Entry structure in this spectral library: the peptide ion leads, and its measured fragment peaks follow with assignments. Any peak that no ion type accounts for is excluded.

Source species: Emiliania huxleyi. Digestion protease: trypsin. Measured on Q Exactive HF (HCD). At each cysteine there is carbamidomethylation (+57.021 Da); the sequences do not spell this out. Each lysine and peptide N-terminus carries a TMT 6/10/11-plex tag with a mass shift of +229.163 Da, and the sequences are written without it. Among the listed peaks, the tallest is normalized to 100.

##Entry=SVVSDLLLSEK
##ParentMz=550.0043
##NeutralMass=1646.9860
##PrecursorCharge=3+
mz,INTENSITY [%],assignment
201.12,5,int. LS
230.17,91,tag ion
317.20,13,b1
376.28,77,y1
388.28,6,a2
416.27,29,b2
487.31,6,y2-H2O
505.32,30,y2
515.34,17,b3
574.34,5,y3-H2O
592.35,68,y3
699.39,5,b5-H2O
705.44,18,y4
717.40,100,b5
830.48,29,b6
943.57,8,b7
How sure: secure, 99%

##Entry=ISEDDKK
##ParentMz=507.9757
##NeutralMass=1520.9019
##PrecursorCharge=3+
mz,INTENSITY [%],assignment
230.17,100,tag ion
315.26,14,a1
343.25,14,b1
367.27,31,y2 2+
376.28,18,y1
424.78,18,y3 2+
430.29,4,b2
482.30,4,y4 2+
559.33,3,b3
590.33,5,y6 2+
674.36,8,b4
789.38,7,b5
How sure: secure, 99%